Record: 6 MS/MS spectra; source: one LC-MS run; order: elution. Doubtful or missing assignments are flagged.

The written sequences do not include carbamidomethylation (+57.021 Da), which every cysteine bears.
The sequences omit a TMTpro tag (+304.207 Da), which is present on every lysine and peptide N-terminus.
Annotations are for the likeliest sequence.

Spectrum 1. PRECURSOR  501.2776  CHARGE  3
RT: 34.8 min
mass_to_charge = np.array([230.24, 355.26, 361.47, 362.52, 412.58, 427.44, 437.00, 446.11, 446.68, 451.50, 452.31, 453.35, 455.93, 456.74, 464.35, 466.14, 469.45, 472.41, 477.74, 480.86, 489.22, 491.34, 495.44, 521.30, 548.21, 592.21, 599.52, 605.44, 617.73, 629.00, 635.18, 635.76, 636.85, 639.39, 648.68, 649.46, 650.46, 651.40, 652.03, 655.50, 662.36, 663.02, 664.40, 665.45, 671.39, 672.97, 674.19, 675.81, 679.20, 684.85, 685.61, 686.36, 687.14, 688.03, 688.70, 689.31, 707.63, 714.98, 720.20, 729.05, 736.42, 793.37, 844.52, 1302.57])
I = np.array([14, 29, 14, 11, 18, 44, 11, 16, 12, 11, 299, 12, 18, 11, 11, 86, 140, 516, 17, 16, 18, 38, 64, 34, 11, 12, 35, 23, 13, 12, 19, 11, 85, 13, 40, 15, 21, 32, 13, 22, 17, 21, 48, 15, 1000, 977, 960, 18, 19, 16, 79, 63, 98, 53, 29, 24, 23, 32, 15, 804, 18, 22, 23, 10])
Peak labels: no ion series assigned
Proposed peptide: no confident match

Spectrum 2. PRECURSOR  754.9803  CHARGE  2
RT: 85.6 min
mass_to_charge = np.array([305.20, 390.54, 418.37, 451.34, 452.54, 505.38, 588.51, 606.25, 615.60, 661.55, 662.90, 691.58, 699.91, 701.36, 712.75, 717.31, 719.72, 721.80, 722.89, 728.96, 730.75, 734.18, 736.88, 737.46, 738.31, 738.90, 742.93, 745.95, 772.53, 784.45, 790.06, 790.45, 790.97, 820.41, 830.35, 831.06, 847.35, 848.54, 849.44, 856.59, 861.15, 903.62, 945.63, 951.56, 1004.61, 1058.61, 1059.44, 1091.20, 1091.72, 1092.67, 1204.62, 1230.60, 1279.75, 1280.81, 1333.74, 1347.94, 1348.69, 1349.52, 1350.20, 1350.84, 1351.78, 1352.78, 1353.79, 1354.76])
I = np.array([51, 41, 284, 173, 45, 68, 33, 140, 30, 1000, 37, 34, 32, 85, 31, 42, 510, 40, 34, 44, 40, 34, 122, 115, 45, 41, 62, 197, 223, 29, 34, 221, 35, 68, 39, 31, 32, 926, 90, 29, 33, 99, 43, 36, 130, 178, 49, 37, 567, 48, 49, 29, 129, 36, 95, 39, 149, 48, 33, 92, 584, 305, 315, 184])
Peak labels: y1 at 451.34; y3 at 701.36; y4 at 772.53; y6 at 1091.72; b1 at 418.37; b3 at 737.46; b5 at 945.63; b6 at 1058.61; b4-H2O at 790.45; precursor-H2O^2+ at 745.95; b3 isotope at 738.31; b6 isotope at 1059.44; y6 isotope at 1092.67
Proposed peptide: LYRAHLK, very low, 25%; IYRAHLK, very low, 25%; other, low, 50%
The I/L forms fit the peaks equally well.

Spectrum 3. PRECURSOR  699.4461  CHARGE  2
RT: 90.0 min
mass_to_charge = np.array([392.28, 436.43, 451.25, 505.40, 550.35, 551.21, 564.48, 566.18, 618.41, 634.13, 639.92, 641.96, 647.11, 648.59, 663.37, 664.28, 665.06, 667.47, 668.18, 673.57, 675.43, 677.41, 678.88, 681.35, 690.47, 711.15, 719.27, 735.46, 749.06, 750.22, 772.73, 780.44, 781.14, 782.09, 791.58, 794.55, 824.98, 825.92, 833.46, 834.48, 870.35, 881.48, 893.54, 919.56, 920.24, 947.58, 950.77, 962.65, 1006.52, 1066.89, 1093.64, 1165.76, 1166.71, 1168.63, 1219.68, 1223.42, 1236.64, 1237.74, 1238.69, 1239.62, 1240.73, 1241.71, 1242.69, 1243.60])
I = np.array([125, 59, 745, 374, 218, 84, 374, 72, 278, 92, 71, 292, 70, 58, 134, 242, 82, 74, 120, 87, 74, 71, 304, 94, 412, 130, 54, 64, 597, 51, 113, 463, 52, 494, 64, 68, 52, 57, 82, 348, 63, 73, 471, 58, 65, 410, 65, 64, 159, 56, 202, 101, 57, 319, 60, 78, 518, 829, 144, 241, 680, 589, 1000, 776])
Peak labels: y1 at 451.25; y2 at 564.48; y4 at 780.44; y5 at 893.54; y6 at 1006.52; b1 at 392.28; b2 at 505.40; b3 at 618.41; b5 at 834.48; b6 at 947.58; y3-H2O at 675.43; a4 at 677.41; a6 at 919.56; precursor-H2O^2+ at 690.47
Proposed peptide: SILSELK, low, 50%; SLLSELK, very low, 10%; other, low, 40%
The I/L forms fit the peaks equally well.

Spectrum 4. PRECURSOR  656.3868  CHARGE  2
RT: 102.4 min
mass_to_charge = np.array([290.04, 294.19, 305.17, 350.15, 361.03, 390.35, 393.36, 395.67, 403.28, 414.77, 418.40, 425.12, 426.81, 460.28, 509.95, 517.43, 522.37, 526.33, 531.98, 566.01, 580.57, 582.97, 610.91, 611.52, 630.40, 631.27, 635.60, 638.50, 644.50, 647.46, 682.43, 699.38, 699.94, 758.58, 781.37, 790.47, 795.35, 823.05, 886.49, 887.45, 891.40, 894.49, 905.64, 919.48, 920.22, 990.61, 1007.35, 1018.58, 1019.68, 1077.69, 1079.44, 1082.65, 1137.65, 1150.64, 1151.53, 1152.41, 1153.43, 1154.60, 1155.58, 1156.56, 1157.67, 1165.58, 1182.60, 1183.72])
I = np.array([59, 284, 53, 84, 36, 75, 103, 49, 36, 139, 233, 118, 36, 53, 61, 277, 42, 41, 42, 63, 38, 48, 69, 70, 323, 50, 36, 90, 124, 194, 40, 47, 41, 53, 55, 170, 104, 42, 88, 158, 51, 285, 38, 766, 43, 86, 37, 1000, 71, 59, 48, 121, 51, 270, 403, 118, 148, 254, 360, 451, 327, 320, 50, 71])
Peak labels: no ion series assigned
Proposed peptide: unknown

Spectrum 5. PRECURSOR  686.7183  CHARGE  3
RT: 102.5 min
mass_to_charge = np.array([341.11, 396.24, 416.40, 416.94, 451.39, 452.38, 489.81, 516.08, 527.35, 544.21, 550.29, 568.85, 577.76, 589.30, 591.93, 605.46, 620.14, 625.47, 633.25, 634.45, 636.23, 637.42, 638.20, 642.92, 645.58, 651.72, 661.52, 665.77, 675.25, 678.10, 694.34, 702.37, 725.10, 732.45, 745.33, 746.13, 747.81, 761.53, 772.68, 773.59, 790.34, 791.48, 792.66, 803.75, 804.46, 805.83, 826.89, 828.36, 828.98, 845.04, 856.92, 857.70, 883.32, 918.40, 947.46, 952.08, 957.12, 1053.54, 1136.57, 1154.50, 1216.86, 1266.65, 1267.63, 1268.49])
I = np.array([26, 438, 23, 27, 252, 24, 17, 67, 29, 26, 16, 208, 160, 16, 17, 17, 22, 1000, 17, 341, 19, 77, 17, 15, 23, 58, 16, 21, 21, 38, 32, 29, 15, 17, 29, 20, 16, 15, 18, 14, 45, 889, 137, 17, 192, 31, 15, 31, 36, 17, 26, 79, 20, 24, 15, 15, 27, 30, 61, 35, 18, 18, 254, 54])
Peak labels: y1 at 451.39; y2 at 637.42; y3 at 694.34; y4 at 791.48; y4^2+ at 396.24; b6 at 1053.54; b6^2+ at 527.35; b7 at 1154.50; b7^2+ at 577.76; b8 at 1267.63; b8^2+ at 634.45; b11^2+ at 804.46; b7-H2O at 1136.57; b7-H2O^2+ at 568.85; b8-H2O^2+ at 625.47; b10-H2O^2+ at 702.37; y1 isotope at 452.38; y4 isotope at 792.66; b8 isotope at 1268.49
Proposed peptide: VEVEYETLPGWK, high, 99%
Chemical formula: C84[13C]14H150N16[15N]4O27
Precursor error: +0.0 ppm
Backbone bonds with an ion: 6 of 11

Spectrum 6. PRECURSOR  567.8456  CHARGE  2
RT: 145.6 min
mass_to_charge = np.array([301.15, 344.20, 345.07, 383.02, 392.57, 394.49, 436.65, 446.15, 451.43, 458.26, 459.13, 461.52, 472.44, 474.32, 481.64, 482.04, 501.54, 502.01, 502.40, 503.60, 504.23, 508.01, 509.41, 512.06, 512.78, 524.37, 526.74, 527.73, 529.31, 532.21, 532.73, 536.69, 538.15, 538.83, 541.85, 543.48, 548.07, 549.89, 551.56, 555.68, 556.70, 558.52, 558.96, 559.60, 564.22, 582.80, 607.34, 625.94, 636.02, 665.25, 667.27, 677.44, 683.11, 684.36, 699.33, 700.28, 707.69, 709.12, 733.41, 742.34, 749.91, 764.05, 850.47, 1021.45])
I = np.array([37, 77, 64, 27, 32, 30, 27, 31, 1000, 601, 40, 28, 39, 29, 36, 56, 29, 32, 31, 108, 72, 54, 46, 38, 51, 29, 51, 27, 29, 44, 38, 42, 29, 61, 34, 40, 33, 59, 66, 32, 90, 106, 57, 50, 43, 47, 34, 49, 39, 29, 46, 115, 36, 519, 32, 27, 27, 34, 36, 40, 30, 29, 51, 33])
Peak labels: no ion series assigned
Proposed peptide: unassigned

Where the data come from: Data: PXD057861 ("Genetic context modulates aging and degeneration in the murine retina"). Taxon: Mus musculus. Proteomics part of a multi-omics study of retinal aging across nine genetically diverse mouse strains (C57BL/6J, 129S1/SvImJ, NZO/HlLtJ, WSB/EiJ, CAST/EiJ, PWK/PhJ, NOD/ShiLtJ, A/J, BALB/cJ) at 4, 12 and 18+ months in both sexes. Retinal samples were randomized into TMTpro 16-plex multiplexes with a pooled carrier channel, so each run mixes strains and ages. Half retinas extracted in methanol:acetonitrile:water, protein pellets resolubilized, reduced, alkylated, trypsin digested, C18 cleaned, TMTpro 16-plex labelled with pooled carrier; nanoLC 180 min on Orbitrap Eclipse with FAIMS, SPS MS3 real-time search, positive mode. Sample details: material: retina; mixed conditions: nine mouse strains at 4, 12 and 18 months, both sexes, plus pooled carrier channel. Digestion was done with trypsin. Acquired on Orbitrap Eclipse with CID. The fragment scans are low resolution (about ±0.5 m/z).